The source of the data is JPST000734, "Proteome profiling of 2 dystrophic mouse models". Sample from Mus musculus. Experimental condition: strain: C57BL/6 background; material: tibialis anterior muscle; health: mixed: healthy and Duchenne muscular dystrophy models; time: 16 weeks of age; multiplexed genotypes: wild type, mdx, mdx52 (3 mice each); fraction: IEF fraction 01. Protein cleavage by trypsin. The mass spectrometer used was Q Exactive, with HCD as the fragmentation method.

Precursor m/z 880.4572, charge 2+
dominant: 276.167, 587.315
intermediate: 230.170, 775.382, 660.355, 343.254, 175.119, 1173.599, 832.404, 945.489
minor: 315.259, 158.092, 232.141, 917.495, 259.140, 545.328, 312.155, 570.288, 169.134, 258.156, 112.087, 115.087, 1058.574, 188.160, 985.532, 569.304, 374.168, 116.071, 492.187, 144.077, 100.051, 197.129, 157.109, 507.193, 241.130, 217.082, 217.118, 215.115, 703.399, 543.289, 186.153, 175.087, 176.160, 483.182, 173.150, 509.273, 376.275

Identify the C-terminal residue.
Arginine, written R.

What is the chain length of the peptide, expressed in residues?
The peptide is 13 residues long.

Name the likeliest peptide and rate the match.
[TMT6plex]-LW[Oxidation]DDGIIDPVDTR (90%)

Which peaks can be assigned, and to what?
276.167 → y2
587.315 → y5
230.170 → tag ion
775.382 → b4
660.355 → b3
343.254 → b1
175.119 → y1
1173.599 → b8
832.404 → b5
945.489 → b6
315.259 → a1
158.092 → y1-17
917.495 → a6
259.140 → y2-17
545.328 → b2
312.155 → internal DPV
570.288 → y5-17
169.134 → internal PV-28
258.156 → y2-18
112.087 → imm(R-17)
1058.574 → b7
985.532 → y9
569.304 → y5-18
374.168 → y3-17
197.129 → internal PV
157.109 → y1-18
217.082 → internal DT